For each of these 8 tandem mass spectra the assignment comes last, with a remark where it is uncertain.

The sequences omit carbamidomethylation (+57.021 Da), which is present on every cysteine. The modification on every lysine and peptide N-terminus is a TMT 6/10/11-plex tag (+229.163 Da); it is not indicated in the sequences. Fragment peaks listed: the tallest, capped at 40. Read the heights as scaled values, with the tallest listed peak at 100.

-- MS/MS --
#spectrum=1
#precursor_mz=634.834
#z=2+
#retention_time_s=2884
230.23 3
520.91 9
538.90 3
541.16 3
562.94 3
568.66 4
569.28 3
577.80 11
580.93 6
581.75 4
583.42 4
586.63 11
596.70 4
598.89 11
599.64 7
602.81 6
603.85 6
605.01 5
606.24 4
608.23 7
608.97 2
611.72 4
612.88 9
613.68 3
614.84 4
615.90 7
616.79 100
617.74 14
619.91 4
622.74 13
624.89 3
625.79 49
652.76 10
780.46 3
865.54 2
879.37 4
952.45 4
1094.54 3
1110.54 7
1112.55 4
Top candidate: SSSSTTVGSAR
Confidence in the match: 80%
Interpreted peaks: parent-H2O++ at 625.79, b6 at 780.46, y9 at 865.54, b7 at 879.37, y10 at 952.45, b10 at 1094.54

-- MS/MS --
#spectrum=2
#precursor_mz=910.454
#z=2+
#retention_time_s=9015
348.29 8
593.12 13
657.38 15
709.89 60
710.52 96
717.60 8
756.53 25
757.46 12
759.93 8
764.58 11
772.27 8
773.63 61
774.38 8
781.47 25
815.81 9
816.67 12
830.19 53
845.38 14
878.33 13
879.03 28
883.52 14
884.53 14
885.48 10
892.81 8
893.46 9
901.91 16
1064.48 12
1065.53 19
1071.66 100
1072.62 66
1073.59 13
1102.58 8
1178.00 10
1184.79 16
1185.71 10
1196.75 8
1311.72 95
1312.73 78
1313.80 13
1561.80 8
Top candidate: ENALVQM[Oxidation]ADGSQAQL
Confidence in the match: 75%
Interpreted peaks: b4 at 657.38, b5 at 756.53, b5 13C at 757.46, y8-NH3 at 772.27, b6 at 884.53, b6 13C at 885.48, y10 at 1064.48, b8 at 1102.58

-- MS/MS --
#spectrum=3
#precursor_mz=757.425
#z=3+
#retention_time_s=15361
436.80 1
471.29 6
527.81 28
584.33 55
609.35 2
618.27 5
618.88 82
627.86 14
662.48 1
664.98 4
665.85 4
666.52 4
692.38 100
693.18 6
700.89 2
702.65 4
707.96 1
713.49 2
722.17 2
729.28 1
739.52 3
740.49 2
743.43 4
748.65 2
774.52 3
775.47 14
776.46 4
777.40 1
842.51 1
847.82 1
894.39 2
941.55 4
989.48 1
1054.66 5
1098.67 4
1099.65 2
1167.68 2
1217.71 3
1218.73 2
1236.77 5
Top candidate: ATLFLPPEPGPFPGIIDLF
Confidence in the match: 60%
Interpreted peaks: b11-H2O++ at 666.52, y7 at 774.52, b5 at 775.47, b5 13C at 776.46, b8 at 1098.67, b8 13C at 1099.65

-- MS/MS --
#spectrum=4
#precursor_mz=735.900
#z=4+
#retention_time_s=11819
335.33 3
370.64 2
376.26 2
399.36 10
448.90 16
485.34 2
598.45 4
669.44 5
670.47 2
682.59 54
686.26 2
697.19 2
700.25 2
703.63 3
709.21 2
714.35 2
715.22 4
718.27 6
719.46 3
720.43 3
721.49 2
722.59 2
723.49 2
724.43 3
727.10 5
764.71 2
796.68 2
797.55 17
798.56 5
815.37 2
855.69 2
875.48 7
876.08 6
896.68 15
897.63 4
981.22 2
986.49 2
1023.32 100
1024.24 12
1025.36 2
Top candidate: AIAIAAGVPVVPGTNSPINSLHEAHEF
Confidence in the match: 90%
Interpreted peaks: b7++ at 399.36, b8++ at 448.90, b4 at 598.45, b5 at 669.44, b5 13C at 670.47, y19+++ at 682.59, b7 at 797.55, y16++ at 875.48, b8 at 896.68, b8 13C at 897.63, y19++ at 1023.32

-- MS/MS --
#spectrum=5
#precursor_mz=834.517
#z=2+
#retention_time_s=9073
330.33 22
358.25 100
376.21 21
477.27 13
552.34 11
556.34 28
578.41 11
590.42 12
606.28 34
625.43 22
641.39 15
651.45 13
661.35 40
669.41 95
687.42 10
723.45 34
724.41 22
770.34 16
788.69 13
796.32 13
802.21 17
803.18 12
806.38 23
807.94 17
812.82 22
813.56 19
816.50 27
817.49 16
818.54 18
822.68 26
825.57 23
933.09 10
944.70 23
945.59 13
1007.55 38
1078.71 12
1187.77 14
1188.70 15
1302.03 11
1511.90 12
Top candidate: HIQDIVAATLK picked at isotope +1
Confidence in the match: 95%
Interpreted peaks: y1-H2O at 358.25, y1 at 376.21, y3 or b3-H2O at 590.42, y4 at 661.35, b4 at 723.45, y6-H2O at 813.56, b5-H2O at 818.54, y7 at 944.70, y7 13C at 945.59, y9 at 1187.77

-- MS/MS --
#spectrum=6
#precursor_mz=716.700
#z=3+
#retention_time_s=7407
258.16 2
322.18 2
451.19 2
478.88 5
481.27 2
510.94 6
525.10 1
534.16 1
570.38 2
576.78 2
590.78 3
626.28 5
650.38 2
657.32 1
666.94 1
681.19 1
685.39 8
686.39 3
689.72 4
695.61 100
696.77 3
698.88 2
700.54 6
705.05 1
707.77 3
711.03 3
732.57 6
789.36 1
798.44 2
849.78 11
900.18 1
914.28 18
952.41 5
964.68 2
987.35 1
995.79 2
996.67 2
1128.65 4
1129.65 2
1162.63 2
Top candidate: QLVDISQDNALRDEM[Oxidation]R
Confidence in the match: 90%
Interpreted peaks: y8++ at 510.94, b4 at 685.39, b4 13C at 686.39, parent-H2O+++ at 711.03, y12++ at 732.57, b13++ at 849.78, b14++ at 914.28, b7-NH3 at 996.67, b8 at 1128.65, b8 13C at 1129.65

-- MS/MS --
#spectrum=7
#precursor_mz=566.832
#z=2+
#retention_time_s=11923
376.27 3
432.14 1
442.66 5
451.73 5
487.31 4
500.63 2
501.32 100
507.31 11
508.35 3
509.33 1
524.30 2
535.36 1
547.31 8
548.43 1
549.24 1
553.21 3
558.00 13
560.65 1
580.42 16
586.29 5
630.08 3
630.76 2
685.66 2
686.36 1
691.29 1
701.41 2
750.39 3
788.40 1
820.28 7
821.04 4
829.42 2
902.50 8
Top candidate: VIQMSNVL
Confidence in the match: 75%
Interpreted peaks: b3-NH3 at 553.21, parent-H2O++ at 558.00, b4 at 701.41, b6 at 902.50

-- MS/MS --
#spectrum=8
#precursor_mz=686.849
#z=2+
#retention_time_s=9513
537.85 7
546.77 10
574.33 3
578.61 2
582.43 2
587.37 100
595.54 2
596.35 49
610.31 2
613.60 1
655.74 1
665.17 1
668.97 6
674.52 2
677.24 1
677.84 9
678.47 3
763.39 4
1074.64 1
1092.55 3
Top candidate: ETFGVNNTVY
Confidence in the match: 60%
Interpreted peaks: y5 at 610.31, parent-H2O++ at 677.84, b5 at 763.39, b8 at 1092.55

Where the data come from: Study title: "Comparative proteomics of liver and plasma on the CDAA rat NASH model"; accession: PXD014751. Sample organism: Rattus norvegicus. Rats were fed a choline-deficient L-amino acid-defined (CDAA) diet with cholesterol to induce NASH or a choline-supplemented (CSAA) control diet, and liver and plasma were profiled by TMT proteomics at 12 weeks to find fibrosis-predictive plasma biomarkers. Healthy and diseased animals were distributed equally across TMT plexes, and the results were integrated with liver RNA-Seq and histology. Sample details: strain: Han Wistar (RjHan:WI); time: 12 weeks on diet; diet: CDAA and CSAA animals mixed in one TMT plex. Digestion enzyme: trypsin. Spectra were recorded on Orbitrap Fusion Lumos using CID fragmentation. Fragment tolerance: 0.5 m/z.